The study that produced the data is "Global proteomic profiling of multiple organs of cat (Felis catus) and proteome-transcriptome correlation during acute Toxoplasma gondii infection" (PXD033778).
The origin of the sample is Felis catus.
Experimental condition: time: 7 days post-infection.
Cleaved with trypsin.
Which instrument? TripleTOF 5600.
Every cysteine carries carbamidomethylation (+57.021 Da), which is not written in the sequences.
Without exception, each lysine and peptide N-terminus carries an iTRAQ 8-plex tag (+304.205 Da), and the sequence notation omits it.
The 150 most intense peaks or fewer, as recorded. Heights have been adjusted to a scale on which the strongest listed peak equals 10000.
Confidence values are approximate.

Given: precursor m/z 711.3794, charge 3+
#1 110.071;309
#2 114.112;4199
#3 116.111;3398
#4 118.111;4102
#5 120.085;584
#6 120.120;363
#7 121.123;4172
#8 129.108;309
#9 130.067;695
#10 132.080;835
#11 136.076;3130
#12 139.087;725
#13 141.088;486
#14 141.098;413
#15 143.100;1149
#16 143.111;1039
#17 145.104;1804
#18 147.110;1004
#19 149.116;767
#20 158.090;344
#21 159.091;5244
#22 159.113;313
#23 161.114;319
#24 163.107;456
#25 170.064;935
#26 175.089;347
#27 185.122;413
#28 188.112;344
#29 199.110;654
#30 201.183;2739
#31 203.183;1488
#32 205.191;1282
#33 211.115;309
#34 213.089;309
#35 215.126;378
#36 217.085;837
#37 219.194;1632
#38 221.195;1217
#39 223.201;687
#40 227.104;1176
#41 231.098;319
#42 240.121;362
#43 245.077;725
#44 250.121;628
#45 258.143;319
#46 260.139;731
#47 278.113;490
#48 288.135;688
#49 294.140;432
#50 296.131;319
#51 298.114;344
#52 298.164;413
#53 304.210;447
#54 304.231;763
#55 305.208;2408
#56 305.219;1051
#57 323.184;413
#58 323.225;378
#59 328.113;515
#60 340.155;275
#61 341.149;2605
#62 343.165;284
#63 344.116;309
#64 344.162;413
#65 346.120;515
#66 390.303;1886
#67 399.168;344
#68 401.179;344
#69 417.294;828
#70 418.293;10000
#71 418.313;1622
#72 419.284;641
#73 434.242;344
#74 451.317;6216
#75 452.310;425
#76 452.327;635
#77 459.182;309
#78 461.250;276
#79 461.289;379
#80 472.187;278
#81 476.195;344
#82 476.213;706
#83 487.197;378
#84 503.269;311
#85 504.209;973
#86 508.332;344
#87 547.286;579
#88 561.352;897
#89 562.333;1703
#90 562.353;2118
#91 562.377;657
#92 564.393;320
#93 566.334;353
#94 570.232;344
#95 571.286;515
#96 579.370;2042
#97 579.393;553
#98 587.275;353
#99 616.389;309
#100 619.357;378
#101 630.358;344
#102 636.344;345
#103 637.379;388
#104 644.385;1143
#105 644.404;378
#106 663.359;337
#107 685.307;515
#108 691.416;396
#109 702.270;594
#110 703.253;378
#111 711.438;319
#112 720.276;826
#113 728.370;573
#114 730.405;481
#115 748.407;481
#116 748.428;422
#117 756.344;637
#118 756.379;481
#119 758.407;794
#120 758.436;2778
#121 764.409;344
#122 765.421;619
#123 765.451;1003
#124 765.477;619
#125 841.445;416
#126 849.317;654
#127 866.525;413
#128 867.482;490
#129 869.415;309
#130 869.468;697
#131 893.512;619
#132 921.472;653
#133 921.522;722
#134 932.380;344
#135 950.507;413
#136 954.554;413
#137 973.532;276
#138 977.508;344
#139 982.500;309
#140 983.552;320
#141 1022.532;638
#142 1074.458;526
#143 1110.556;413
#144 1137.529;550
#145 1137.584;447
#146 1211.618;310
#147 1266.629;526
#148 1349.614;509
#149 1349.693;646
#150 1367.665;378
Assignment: LPENYTDETWQK
Estimated confidence: 90%
Modifications: only the fixed ones
Formula: C82[13C]14H146N22[15N]2O30
Theoretical neutral mass: 2131.1047 Da
Share of listed intensity explained: 43%
Backbone bonds with an ion: 10 of 11
Peak labels: 451.317 y1; 579.370 y2; 765.451 y3; 1110.556 y6; 1211.618 y7; 418.293 b1; 644.385 b3; 758.436 b4; 1022.532 b6; 1137.584 b7; 1266.629 b8; 1367.665 b9; 562.353 y2-NH3; 748.428 y3-NH3; 547.286 y6-NH3++; 390.303 a1; 616.389 a3; 328.113 internal TDE-H2O; 346.120 internal TDE; 504.209 internal PENY; 720.276 internal PENYTD; 136.076 immonium Y; 159.091 immonium W; 305.208 tag ion; 114.112 reporter; 116.111 reporter; 118.111 reporter; 120.120 reporter